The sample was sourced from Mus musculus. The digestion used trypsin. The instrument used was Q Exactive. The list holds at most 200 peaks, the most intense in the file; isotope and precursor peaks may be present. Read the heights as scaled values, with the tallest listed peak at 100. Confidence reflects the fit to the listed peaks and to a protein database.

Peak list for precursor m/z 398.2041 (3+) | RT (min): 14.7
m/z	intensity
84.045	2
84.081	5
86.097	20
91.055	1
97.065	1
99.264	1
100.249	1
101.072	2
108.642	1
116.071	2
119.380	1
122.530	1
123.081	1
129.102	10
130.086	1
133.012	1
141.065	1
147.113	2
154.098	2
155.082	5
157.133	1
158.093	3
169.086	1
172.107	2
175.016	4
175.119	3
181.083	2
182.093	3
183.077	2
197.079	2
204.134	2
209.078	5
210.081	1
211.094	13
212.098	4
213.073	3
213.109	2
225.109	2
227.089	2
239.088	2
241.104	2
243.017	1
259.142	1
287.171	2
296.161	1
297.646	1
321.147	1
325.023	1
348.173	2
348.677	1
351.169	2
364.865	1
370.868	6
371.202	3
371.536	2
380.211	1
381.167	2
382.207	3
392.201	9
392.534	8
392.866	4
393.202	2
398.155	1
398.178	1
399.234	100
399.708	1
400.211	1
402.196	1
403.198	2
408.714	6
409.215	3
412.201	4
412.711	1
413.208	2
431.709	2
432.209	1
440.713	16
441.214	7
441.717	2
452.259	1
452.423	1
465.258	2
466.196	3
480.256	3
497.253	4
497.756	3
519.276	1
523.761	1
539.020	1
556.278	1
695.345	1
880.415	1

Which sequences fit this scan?
1. QALGGATKDM[Oxidation]GK | 0.99

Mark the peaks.
86.097 -> imm(L/I); 440.713 -> y9^2; 129.102 -> y1-H2O; 392.201 -> precursor-H2O^3; 392.534 -> precursor-H2O^3 13C; 441.214 -> y9^2 13C; 408.714 -> y9-CH4SO^2; 84.081 -> imm(K-NH3); 497.253 -> y10^2; 412.201 -> y8^2; 392.866 -> precursor-H2O^3 13C2; 409.215 -> y9-CH4SO^2 13C; 466.196 -> y4; 497.756 -> y10^2 13C; 182.093 -> b2-H2O; 480.256 -> b6-H2O; 348.173 -> y6^2; 147.113 -> y1; 84.045 -> imm(Q-NH3); 351.169 -> y3; 441.717 -> y9^2 13C2; 183.077 -> b2-NH3; 101.072 -> a1; 431.709 -> y9-H2O^2; 287.171 -> y3-CH4SO; 403.198 -> y8-H2O^2; 393.202 -> precursor-H2O^3 13C3; 465.258 -> y10-CH4SO^2; 204.134 -> y2; 172.107 -> a2; 402.196 -> y4-CH4SO; 880.415 -> y9; 130.086 -> y1-NH3; 348.677 -> y6^2 13C; 695.345 -> y6; 297.646 -> y5^2; 432.209 -> y9-H2O^2 13C; 296.161 -> b3-NH3

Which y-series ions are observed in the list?
y1, y2, y3, y4, y5, y6, y8, y9 and y10.

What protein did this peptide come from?
Complexin-1 (Cplx1, P63040), residues 7 to 18; it is shared, with other genes numbering 1.

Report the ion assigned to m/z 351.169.
For m/z 351.169, the assignment is y3: the last 3 residues (MGK), charge 1+.